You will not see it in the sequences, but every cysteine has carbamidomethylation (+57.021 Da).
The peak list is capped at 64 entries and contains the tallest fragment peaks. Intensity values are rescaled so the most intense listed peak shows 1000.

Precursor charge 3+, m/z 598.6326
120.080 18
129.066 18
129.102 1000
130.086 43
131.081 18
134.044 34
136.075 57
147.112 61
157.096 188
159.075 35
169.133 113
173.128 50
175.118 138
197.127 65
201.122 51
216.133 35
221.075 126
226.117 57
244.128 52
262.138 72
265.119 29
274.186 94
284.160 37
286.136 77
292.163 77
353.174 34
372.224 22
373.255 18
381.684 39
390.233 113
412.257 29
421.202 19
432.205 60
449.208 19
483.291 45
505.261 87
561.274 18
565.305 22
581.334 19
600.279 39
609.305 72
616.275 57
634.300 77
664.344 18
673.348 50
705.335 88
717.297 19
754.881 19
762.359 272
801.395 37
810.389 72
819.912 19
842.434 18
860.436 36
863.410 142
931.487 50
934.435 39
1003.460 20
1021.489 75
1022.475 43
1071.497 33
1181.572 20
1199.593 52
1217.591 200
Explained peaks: int(GA) at 129.066 | a2 at 129.102 | y1-NH3 at 130.086 | int(SA-CO) at 131.081 | immonium Y at 136.075 | y1 at 147.112 | b2 at 157.096 | int(SA) at 159.075 | int(PV-CO) at 169.133 | int(PV) at 197.127 | y2-H2O at 244.128 | y2 at 262.138 | int(PVS) at 284.160 | b3 at 286.136 | int(YK) at 292.163 | y6 2+ at 353.174 | y3-H2O at 372.224 | y7 2+ at 381.684 | y3 at 390.233 | y8 2+ at 432.205 | b4 at 449.208 | y4 at 505.261 | y12 2+ at 609.305 | y5 at 634.300 | y13-H2O 2+ at 664.344 | y13 2+ at 673.348 | y6 at 705.335 | y14 2+ at 754.881 | y7 at 762.359 | y15-H2O 2+ at 810.389 | b8-H2O at 842.434 | b8 at 860.436 | y8 at 863.410 | b9 at 931.487 | y9 at 934.435 | y10-H2O at 1003.460 | y10 at 1021.489 | y12-H2O at 1199.593 | y12 at 1217.591
Peptide candidates: {"GVEYKPVSATGAEDKDK": "99%"}
Modified residues: none
Calculated mass: 1792.8843 Da
Explained intensity: 77%
Bond coverage: 14 of 16
Source protein: Bifunctional glutamate/proline--tRNA ligase (EPRS1, P07814)
Residues: 947-963
Species: Homo sapiens

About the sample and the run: The sample under study is from Homo sapiens. Precursors were fragmented using HCD.